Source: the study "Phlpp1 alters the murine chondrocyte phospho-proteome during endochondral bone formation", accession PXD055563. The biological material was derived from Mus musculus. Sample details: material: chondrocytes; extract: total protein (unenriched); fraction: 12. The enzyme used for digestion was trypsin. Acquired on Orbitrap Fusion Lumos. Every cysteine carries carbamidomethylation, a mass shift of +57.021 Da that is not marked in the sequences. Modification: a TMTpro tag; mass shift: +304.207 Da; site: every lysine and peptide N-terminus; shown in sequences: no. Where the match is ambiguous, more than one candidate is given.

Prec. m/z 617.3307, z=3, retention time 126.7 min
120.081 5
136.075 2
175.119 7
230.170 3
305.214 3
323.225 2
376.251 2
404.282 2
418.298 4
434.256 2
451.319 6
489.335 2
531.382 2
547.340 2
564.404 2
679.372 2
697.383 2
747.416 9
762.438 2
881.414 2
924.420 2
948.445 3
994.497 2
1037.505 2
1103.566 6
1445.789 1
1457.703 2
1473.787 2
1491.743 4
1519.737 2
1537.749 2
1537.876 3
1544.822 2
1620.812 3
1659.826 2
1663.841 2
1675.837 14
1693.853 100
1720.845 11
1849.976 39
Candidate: ASFSVLGDILGSAMR with a sodium ion in place of a proton (+21.982 Da); the site is not settled
Confidence: 40%
Observed mass: 1848.970 Da
What each peak is:
| m/z | ion |
|---|---|
| 175.12 | y1 |
| 747.42 | y7 |
| 376.25 | b1 |
| 697.38 | b4 |
| 1103.57 | b8 |
| 1473.79 | b12 |
| 1544.82 | b13 |
| 924.42 | y9-NH3 |
| 1037.51 | y10-NH3 |
| 1457.70 | y14-NH3 |
| 679.37 | b4-H2O |
| 1445.79 | a12 |
| 1849.98 | prec |
| 120.08 | F immonium |
| 305.21 | tag ion |